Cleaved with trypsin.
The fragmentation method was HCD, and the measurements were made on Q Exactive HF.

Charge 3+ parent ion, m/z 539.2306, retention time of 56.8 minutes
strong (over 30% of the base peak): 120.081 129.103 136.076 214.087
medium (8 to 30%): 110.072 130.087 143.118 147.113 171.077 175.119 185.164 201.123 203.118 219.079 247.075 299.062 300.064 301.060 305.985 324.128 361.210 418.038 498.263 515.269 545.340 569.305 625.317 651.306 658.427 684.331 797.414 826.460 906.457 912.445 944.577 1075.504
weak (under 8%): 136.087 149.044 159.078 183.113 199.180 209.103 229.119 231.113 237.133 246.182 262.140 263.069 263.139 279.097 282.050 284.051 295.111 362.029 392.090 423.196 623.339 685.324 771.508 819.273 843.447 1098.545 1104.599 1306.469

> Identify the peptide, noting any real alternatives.
FM(+15.99)DMYDLDAHVDK
Confidence: 95%
Lower-ranked matches: FMDM(+15.99)YDLDAHVDK, probability 5%
The doubt is over which residue is modified.

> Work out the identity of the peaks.
H immonium	110.07
F immonium	120.08
y1-H2O	129.10
y1-NH3	130.09
Y immonium	136.08
y1	147.11
b2-CH4SO	231.11
y2	262.14
b2	295.11
int. DAH	324.13
y3	361.21
int. DAHV	423.20
y4	498.26
y5	569.31
y6	684.33
y7	797.41
b6	819.27
y8	912.45
y9	1075.50

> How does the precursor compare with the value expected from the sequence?
With a calculated m/z of 539.2304, the error comes to +0.3 ppm.

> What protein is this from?
Aminotransferase (CD630_36640, Q181R8), residues 280 to 292.

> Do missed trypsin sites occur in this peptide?
There are none.